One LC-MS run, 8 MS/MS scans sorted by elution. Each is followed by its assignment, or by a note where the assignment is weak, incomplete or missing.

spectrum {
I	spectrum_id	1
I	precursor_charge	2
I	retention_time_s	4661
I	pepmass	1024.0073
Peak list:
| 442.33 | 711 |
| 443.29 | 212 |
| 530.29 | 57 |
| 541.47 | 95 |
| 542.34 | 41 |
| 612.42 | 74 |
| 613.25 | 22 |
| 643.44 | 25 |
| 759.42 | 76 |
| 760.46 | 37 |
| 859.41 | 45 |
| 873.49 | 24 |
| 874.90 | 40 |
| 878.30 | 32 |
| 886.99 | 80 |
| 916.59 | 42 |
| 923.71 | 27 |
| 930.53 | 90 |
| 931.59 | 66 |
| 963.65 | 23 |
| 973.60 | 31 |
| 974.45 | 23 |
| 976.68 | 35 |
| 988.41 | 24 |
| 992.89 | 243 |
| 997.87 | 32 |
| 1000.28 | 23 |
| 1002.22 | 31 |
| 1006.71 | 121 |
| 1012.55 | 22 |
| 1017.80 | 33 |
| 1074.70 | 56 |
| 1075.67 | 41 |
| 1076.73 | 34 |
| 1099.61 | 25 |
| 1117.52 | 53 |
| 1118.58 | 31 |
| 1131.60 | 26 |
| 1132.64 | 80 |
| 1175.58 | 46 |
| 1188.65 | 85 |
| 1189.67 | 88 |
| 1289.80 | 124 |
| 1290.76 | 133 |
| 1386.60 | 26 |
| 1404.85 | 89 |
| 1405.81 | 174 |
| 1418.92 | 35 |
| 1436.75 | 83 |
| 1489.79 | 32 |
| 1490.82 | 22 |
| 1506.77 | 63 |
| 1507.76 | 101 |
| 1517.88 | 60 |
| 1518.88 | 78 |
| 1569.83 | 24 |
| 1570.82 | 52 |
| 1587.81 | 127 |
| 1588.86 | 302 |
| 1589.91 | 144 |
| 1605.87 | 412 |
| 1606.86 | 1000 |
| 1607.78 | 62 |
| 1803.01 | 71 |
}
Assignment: DSLDVLDTGGGSGNFAVPVAR
Certainty: secure, 99%
Formula: C87H139N25O32
Peak labels: 442.33: y4 | 541.47: y5 | 612.42: y6 | 873.49: y8 | 930.53: y9 | 1074.70: y11 | 1131.60: y12 | 1188.65: y13 | 1289.80: y14 | 1404.85: y15 | 1517.88: y16 | 530.29: b5 | 643.44: b6 | 859.41: b8 | 916.59: b9 | 973.60: b10 | 1117.52: b12 | 1506.77: b16 | 1605.87: b17 | 1386.60: y15-H2O | 1012.55: b11-H2O | 1099.61: b12-H2O | 1489.79: b16-NH3 | 1587.81: b17-H2O | 1588.86: b17-NH3 | 443.29: y4 13C | 542.34: y5 13C | 613.25: y6 13C | 931.59: y9 13C | 974.45: b10 13C | 1075.67: y11 13C | 1118.58: b12 13C | 1490.82: b16-NH3 13C | 1589.91: b17-NH3 13C

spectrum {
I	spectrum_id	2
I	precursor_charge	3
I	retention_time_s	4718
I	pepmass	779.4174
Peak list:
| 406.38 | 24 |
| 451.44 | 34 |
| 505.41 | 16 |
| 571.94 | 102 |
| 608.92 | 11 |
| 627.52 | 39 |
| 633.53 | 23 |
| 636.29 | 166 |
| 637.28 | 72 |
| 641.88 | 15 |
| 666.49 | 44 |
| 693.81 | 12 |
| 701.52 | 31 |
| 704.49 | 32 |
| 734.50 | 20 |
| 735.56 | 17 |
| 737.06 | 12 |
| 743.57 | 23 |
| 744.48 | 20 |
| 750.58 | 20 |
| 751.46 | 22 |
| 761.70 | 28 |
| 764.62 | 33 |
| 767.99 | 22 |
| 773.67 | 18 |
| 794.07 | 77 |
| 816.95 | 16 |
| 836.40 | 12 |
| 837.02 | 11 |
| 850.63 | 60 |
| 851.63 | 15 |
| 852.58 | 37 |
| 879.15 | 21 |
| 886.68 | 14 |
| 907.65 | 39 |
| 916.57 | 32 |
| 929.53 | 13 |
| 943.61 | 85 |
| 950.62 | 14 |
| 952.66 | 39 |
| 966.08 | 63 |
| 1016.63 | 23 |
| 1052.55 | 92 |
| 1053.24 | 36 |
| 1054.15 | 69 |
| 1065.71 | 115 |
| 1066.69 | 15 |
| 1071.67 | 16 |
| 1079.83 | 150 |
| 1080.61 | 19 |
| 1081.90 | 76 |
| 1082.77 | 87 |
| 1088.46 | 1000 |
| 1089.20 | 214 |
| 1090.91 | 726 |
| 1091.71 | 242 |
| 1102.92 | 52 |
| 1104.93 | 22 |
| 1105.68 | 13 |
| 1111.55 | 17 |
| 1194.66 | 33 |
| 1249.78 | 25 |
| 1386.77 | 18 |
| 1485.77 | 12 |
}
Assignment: not identified

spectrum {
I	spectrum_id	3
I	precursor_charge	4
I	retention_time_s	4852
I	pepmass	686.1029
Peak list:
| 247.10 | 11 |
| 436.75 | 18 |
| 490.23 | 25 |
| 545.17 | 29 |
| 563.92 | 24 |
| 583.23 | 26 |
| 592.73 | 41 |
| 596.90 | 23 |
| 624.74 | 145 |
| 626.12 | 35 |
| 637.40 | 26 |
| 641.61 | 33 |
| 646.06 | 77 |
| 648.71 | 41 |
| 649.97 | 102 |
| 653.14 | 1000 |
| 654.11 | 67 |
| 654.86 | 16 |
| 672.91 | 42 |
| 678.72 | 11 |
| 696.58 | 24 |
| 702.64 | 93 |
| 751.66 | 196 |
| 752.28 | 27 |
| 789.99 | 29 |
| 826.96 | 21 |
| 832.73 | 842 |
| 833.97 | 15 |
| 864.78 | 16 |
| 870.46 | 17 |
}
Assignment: none found

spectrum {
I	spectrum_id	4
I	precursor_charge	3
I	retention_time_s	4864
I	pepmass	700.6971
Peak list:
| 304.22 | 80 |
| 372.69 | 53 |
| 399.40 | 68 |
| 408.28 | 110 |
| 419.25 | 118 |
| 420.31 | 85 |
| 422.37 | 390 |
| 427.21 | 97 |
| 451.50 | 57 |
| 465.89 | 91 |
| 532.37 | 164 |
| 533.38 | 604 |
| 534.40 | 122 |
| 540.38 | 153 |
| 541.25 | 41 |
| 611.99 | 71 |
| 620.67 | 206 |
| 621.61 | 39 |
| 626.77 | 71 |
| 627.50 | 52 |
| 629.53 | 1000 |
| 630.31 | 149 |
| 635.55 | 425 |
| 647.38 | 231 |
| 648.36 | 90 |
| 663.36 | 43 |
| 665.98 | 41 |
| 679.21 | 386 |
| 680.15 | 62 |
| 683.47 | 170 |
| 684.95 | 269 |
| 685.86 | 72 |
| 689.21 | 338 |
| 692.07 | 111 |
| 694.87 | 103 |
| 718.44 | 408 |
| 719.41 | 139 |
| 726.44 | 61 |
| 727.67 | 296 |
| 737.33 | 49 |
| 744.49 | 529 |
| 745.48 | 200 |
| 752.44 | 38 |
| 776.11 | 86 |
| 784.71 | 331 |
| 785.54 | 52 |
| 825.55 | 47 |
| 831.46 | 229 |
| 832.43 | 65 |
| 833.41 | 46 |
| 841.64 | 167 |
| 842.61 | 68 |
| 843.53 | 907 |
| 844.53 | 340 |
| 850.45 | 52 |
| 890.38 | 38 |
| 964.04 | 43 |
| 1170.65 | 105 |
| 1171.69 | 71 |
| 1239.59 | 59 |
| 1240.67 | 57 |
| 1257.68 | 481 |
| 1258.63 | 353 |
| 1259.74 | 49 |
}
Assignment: [TMTpro]-DIPNVS[Dehydrated]EEVLADLDER
Certainty: favoured, 65%
Competing matches: [TMTpro]-DIPNVSEE[Dehydrated]VLADLDER - outside chance, 10%; [TMTpro]-DIPNVSE[Dehydrated]EVLADLDER - outside chance, 10%
Localization is not certain.
Peak labels for the leading candidate: 304.22: y2 | 419.25: y3 | 532.37: y4 | 647.38: y5 | 718.44: y6 | 831.46: y7 | 465.89: y8^2+ | 1257.68: y11 | 629.53: y11^2+ | 679.21: y12^2+ | 784.71: y14^2+ | 533.38: b2 | 744.49: b4 | 843.53: b5 | 422.37: b5^2+ | 1170.65: b8 | 635.55: b9^2+ | 692.07: b10^2+ | 727.67: b11^2+ | 841.64: b13^2+ | 726.44: b4-H2O | 825.55: b5-H2O | 776.11: b12-H2O^2+ or y14-NH3^2+ | 694.87: precursor-H2O^3+ | 534.40: b2 13C | 648.36: y5 13C | 719.41: y6 13C | 745.48: b4 13C | 832.43: y7 13C | 844.53: b5 13C | 1171.69: b8 13C | 1258.63: y11 13C

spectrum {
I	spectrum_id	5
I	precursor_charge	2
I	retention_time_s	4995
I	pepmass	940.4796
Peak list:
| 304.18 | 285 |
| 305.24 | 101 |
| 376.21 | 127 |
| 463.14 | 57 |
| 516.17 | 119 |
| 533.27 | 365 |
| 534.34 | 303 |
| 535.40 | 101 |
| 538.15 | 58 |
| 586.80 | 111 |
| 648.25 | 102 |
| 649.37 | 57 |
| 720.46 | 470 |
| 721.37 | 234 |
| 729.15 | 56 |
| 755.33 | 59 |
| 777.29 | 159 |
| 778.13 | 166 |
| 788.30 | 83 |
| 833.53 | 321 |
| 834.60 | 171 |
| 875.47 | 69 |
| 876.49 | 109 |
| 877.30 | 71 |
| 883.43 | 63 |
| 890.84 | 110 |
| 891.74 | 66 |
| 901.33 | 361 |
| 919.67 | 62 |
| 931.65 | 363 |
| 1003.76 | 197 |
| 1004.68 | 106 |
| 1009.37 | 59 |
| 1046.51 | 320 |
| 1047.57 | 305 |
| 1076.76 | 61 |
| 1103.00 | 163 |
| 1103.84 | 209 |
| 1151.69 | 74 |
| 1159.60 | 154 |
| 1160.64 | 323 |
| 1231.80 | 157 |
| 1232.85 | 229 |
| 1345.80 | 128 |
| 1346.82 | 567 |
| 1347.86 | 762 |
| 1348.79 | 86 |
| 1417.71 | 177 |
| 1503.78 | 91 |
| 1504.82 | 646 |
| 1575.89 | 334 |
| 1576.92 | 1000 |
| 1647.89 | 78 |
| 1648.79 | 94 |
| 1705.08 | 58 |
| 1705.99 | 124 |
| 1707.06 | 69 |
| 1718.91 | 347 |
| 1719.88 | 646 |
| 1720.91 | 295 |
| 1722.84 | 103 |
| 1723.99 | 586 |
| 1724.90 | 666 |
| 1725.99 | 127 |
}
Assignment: [TMTpro]-ASAWLGLVEDNDER isolated at M+1
Certainty: secure, 99%
Formula: C75[13C]7H128N20[15N]2O28
Peak labels: 304.18: y2 | 533.27: y4 | 648.25: y5 | 777.29: y6 | 876.49: y7 | 1046.51: y9 | 1159.60: y10 | 1345.80: y11 | 1503.78: y13 | 376.21: b1 | 720.46: b4 | 833.53: b5 | 1003.76: b7 | 1231.80: b9 | 1346.82: b10 | 1575.89: b12 | 1705.08: b13 | 649.37: y5 13C | 721.37: b4 13C | 834.60: b5 13C | 877.30: y7 13C | 1004.68: b7 13C

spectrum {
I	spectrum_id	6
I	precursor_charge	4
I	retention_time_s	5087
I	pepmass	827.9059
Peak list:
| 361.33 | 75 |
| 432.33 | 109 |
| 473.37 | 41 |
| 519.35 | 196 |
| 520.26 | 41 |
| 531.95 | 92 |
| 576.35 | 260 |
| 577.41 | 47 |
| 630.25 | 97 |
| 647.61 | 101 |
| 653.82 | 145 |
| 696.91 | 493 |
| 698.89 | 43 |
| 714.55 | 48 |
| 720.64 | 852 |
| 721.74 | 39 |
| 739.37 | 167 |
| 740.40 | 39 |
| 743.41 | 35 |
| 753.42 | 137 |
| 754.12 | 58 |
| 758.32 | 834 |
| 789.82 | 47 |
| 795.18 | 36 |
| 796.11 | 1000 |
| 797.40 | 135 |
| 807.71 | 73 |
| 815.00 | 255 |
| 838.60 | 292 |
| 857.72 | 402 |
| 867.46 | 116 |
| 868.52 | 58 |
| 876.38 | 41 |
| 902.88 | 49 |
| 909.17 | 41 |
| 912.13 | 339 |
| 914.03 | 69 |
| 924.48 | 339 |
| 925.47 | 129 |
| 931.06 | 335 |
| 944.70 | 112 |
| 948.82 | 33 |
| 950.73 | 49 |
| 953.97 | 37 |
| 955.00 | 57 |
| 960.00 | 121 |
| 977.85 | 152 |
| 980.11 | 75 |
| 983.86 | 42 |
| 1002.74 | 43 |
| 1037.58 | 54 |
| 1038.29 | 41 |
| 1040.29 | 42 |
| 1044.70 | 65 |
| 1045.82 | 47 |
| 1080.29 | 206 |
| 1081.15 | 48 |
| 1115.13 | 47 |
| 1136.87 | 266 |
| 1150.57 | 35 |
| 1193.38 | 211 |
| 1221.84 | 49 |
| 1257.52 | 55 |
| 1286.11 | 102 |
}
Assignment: [TMTpro]-N[Deamidated]HM[Oxidation]IVMPDADLDQAVDALIGAGYGSAGER isolated at M+1
Certainty: uncertain, 40%
Competing matches: [TMTpro]-NHMIVM[Oxidation]PDADLDQAVDALIGAGYGSAGER isolated at M+2 - outside chance, 25%; [TMTpro]-NHM[Oxidation]IVMPDADLDQAVDALIGAGYGSAGER isolated at M+2 - outside chance, 15%; [TMTpro]-NHMVVM[Oxidation]PDADLDQAVEALIGAGYGSAGER isolated at M+2 - outside chance, 5%
Peak labels for the leading candidate: 361.33: y3 | 432.33: y4 | 519.35: y5 | 576.35: y6 | 739.37: y7 | 867.46: y9 | 924.48: y10 | 1037.58: y11 | 1150.57: y12 | 754.12: y16^2+ | 630.25: b8^2+ | 520.26: y5 13C | 577.41: y6 13C | 740.40: y7 13C | 868.52: y9 13C | 925.47: y10 13C

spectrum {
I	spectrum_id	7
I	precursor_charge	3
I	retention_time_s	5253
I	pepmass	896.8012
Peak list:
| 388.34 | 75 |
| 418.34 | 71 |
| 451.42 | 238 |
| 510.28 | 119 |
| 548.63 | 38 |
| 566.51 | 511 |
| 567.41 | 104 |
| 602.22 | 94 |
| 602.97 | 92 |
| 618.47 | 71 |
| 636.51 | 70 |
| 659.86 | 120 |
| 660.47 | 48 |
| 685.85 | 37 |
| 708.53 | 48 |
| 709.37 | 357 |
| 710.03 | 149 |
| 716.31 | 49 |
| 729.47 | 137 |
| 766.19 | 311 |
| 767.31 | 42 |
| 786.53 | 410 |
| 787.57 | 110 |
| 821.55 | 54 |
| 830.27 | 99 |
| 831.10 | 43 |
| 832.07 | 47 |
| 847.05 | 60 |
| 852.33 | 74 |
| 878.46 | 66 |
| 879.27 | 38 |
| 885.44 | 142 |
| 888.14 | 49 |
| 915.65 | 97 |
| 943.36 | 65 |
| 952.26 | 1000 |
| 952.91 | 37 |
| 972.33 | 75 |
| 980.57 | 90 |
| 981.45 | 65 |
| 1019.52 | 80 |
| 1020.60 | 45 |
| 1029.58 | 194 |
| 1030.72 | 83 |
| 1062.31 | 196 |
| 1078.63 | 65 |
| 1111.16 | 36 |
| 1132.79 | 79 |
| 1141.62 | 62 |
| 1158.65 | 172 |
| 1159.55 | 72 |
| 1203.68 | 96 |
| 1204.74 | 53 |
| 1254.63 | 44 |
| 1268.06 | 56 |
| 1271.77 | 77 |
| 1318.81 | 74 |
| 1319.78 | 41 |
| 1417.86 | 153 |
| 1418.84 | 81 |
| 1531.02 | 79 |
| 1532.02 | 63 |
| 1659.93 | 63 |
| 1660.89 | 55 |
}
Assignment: unidentified

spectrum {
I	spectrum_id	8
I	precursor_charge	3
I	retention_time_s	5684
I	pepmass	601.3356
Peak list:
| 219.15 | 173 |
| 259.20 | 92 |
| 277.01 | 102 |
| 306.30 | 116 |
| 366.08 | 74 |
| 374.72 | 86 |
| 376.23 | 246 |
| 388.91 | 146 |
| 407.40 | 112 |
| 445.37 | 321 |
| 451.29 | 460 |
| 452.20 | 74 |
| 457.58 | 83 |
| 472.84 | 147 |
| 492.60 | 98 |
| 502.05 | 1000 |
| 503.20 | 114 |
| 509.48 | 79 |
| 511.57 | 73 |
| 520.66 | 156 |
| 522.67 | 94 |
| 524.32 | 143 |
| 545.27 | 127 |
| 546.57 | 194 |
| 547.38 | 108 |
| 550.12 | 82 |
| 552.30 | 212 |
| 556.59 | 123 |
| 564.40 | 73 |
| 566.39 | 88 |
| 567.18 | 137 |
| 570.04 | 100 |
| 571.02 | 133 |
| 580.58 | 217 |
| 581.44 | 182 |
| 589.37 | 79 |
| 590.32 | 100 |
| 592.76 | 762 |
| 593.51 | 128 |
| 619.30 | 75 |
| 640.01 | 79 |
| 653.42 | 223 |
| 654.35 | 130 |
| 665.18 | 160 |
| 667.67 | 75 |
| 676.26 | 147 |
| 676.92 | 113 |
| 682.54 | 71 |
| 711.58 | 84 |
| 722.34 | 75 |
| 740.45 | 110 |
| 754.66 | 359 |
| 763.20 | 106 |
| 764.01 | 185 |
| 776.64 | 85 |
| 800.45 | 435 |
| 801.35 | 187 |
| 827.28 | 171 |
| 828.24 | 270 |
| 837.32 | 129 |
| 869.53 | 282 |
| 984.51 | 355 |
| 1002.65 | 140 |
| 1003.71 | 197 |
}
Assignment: [TMTpro]-FQPVLIPEPTVEE
Certainty: favoured, 75%
Peak labels: 277.01: y2 | 376.23: y3 | 800.45: y7 | 580.58: b2 | 776.64: b4 | 445.37: b5^2+ | 1002.65: b6 | 502.05: b6^2+ | 828.24: b12^2+ | 259.20: y2-H2O | 754.66: b11-H2O^2+ | 801.35: y7 13C

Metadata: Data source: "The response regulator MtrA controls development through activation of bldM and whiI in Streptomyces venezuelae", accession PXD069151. Species of origin: Streptomyces venezuelae. Enzyme used for proteolysis: trypsin. Acquisition details: instrument Orbitrap Eclipse, fragmentation CID. MS2 resolution: low (0.5 m/z tolerance).